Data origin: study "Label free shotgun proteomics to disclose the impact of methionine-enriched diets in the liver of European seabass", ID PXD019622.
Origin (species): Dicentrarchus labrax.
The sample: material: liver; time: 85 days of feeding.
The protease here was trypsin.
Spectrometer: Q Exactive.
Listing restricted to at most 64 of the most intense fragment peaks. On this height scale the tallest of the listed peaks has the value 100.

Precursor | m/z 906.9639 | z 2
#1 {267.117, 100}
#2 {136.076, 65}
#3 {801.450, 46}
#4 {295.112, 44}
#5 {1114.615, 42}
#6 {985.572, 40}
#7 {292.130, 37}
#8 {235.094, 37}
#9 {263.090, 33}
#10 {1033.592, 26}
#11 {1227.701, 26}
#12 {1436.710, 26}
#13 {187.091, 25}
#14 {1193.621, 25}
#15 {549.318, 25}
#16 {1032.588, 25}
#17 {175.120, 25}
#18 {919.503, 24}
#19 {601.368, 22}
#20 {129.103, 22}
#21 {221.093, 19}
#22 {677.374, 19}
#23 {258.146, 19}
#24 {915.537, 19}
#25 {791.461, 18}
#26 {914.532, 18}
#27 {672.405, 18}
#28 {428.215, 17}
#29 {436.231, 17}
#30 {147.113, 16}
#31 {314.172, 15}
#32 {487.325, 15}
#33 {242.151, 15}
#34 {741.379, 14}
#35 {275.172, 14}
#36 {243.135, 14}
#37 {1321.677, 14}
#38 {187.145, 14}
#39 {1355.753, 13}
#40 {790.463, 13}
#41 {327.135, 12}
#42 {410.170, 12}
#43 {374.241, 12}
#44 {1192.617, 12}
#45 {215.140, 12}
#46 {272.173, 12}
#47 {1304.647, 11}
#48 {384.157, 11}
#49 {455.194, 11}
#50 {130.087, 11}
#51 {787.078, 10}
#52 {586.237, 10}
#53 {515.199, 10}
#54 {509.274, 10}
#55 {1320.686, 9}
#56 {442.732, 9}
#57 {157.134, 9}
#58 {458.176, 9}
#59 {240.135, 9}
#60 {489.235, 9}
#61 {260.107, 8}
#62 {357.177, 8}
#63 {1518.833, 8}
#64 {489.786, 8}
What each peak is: {"y1": 147.113, "y2": 275.172, "y3": 374.241, "y4": 487.325, "y5": 601.368, "y6": 672.405, "y7": 801.450, "y8": 914.532, "y9": 985.572, "y10": 1114.615, "y11": 1227.701, "y13": 1355.753, "y14": 1518.833, "b2": 295.112, "b3": 458.176, "b4": 515.199, "b5": 586.237, "y1-H2O": 129.103, "y1-NH3": 130.087, "y2-NH3": 258.146, "a2": 267.117, "int(LE-CO)": 215.140, "int(YG)": 221.093, "int(GAL)": 242.151, "int(LE)": 243.135, "int(YGA)": 292.130, "int(ALE)": 314.172, "int(YY)": 327.135, "int(YYG)": 384.157, "int(IEAN)": 428.215, "int(YYGA)": 455.194, "imm(Y)": 136.076, "y8 13C": 915.537}
Likeliest peptide: MYYGALEAIEANLVQK, 99%
Theoretical neutral mass: 1811.9128 Da | Error: +0.3 ppm | Backbone bonds with an ion: 14 of 15 | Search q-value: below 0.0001
Likely co-fragmented peptide: MMLDQC[Carbamidomethyl]LELQLFNR (2+, m/z 905.94): y1 175.120, b2 263.090, y3 436.231, y4 549.318, y5 677.374, y6 790.463, y7 919.503, y8 1032.588, y9 1192.617, y10 1320.686